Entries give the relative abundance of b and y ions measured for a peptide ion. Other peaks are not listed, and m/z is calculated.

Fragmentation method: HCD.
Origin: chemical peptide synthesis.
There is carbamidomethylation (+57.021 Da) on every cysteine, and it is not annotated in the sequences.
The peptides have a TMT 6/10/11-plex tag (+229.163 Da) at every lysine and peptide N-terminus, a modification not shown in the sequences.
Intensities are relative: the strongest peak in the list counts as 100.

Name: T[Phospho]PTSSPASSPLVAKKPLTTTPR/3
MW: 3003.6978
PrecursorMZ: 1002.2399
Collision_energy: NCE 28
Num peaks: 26
175.1190 1 y1
272.1717 4 y2
373.2194 2 y3
411.1842 94 b1
474.2671 2 y4
575.3148 2 y5
750.4873 3 y9^2
783.3487 2 b5
785.4516 9 y7
786.0059 5 y10^2
835.5401 2 y11^2
932.0051 2 b14^2
940.6085 7 y13^2
951.4386 1 b7
984.1245 4 y14^2
1027.6405 2 y15^2
1063.1591 1 y16^2
1110.6340 3 b15^2
1111.6854 16 y17^2
1142.7095 3 y8
1155.2015 8 y18^2
1198.7175 6 y19^2
1249.2413 2 y20^2
1297.7677 100 y21^2
1415.8003 1 b21^2
1571.0045 2 y10

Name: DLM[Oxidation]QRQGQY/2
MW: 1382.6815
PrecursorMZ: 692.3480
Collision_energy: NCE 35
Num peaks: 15
182.0812 17 y1
310.1397 7 y2
345.1971 100 b1
367.1612 2 y3
445.2418 16 b5^2
458.2812 43 b2
495.2198 5 y4
509.2711 5 b6^2
537.7818 6 b7^2
601.8111 22 b8^2
605.3166 19 b3
733.3752 7 b4
779.3795 16 y6
926.4149 3 y7
1039.4989 8 y8

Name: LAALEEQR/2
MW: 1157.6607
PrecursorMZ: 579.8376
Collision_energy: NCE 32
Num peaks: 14
175.1190 32 y1
303.1775 100 y2
343.2543 31 b1
414.2914 19 b2
432.2201 24 y3
485.3285 27 b3
561.2627 6 y4
598.4125 34 b4
674.3468 7 y5
727.4551 60 b5
745.3839 15 y6
816.4210 46 y7
856.4977 84 b6
984.5563 18 b7

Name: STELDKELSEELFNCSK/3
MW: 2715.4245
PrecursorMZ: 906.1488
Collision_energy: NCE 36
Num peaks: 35
317.2022 15 b1
376.2757 39 y1
418.2499 7 b2
463.3078 30 y2
547.2925 24 b3
566.8344 12 b6^2
623.3384 35 y3
631.3557 55 b7^2
660.3766 9 b4
687.8976 29 b8^2
731.4137 19 b9^2
737.3813 55 y4
775.4035 79 b5
795.9350 41 b10^2
860.4563 100 b11^2
884.4498 64 y5
916.9983 45 b12^2
971.5214 56 y12^2
990.5325 19 b13^2
997.5338 31 y6
1029.0349 7 y13^2
1047.5540 16 b14^2
1085.5769 9 y14^2
1126.5764 20 y7
1127.5693 17 b15^2
1132.6614 3 b6
1171.0853 4 b16^2
1200.6221 10 y16^2
1255.6190 15 y8
1261.7040 9 b7
1342.6510 21 y9
1374.7881 4 b8
1455.7351 10 y10
1584.7777 5 y11
1590.8627 5 b10

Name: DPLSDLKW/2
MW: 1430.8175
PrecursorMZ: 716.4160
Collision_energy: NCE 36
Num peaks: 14
205.0972 4 y1
345.1971 100 b1
544.3211 5 y7^2
555.3340 12 b3
562.3550 18 y2
614.3711 22 b7^2
642.3660 5 b4
675.4391 44 y3
757.3929 52 b5
790.4661 11 y4
870.4770 11 b6
877.4981 21 y5
990.5822 6 y6
1087.6349 88 y7

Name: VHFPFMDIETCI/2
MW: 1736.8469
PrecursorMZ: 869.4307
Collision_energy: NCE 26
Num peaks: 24
292.1326 52 y2
329.2386 4 b1
393.1802 33 y3
466.2975 16 b2
494.7675 8 b6^2
522.2228 8 y4
552.2809 85 b7^2
608.8229 45 b8^2
613.3660 45 b3
635.3069 4 y5
673.3442 100 b9^2
723.8681 56 b10^2
750.3339 1 y6
803.8834 24 b11^2
857.4871 10 b5
881.3743 2 y7
988.5276 15 b6
1103.5546 27 b7
1125.4955 11 y9
1216.6387 27 b8
1272.5640 3 y10
1345.6812 42 b9
1409.6228 1 y11
1446.7289 15 b10

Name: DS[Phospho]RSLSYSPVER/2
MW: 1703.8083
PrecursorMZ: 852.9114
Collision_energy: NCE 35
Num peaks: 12
175.1190 100 y1
304.1616 7 y2
345.1971 48 b1
500.2827 19 y4
587.3148 11 y5
597.3173 14 y10^2
750.3781 12 y6
837.4101 14 y7
950.4942 12 y8
1037.5262 27 y9
1360.6256 4 y11
1530.7039 7 b11

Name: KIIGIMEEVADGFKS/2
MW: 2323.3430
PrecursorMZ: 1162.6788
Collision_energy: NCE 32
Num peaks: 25
463.3078 17 y2
587.4281 35 b1
610.3762 7 y3
667.3976 100 y4
686.9174 5 b8^2
700.5121 26 b2
782.4246 16 y5
813.5963 29 b3
829.4836 9 b11^2
853.4617 18 y6
870.6177 11 b4
952.5301 4 y7
983.7018 16 b5
1081.5728 5 y8
1110.1575 37 b14^2
1114.7422 5 b6
1210.6154 7 y9
1243.7848 7 b7
1341.6558 12 y10
1372.8274 9 b8
1471.8959 8 b9
1511.7614 13 y12
1542.9330 5 b10
1624.8453 6 y13
1657.9600 19 b11

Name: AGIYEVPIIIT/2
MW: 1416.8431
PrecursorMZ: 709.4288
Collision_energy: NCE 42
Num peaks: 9
233.1496 3 y2
301.2073 4 b1
358.2288 6 b2
471.3128 23 b3
634.3762 23 b4
763.4188 100 b5
862.4872 53 b6
959.5400 6 b7
1072.6240 6 b8